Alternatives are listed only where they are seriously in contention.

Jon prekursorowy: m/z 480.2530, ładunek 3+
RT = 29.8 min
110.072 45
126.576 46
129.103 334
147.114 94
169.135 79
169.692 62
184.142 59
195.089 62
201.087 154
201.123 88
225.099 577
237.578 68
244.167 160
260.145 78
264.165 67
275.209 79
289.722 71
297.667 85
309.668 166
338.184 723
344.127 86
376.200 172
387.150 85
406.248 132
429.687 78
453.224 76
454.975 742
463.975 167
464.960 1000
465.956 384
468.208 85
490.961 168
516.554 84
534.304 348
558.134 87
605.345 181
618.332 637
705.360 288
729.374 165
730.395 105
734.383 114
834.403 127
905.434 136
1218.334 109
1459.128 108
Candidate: SHLPVAESPDMKK (near certain, 99%)
Modifications: none; Mass error: +5.9 ppm; Matched intensity: 50%; Source protein: ETS homologous factor (EHF, Q9NZC4); Taxon: Homo sapiens
Fragment matches: imm H (110.072); y1-H2O (129.103); y1 (147.114); AE internal (201.087); b2 (225.099); MK internal (260.145); y2 (275.209); y5^2 (309.668); b3 (338.184); PDM internal (344.127); y3 (406.248); y8^2 (453.224); b5 (534.304); b6 (605.345); y5 (618.332); y6 (705.360); b7 (734.383); y7 (834.403); y8 (905.434)

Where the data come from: Organism of origin: Homo sapiens. Peptide fragmentation: HCD.